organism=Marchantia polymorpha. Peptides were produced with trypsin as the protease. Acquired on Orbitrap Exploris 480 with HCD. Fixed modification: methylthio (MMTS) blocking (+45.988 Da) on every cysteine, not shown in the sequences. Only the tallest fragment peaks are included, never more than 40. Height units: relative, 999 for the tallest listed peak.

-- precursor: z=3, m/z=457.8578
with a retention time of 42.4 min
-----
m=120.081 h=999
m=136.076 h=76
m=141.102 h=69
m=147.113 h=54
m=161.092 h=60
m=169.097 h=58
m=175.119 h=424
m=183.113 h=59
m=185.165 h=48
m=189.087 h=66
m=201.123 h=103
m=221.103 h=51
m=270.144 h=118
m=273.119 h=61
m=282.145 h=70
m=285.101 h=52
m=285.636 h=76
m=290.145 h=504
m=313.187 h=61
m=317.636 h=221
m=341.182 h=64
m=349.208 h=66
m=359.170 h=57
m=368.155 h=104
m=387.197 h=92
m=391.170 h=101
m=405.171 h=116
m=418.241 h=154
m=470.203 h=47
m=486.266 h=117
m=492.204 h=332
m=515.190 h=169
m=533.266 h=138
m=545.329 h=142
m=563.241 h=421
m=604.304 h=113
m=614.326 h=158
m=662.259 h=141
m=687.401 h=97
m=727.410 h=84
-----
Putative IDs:
1. TEHM(ox)FFASDDR (confidence 99%)
Modifications: oxidation on M4
Chemical formula: C58H82N16O21S
Mass error: -3.3 ppm
Intensity explained: 56%
Cleavages seen: 8 of 10
Observed mass: 1370.552 Da
What each peak is:
  175.12 y1
  290.15 y2
  405.17 y3
  492.20 y4
  563.24 y5
  368.16 b3
  515.19 b4
  662.26 b5
  273.12 y2-NH3
  285.10 internal HM(ox)
  120.08 Imm-F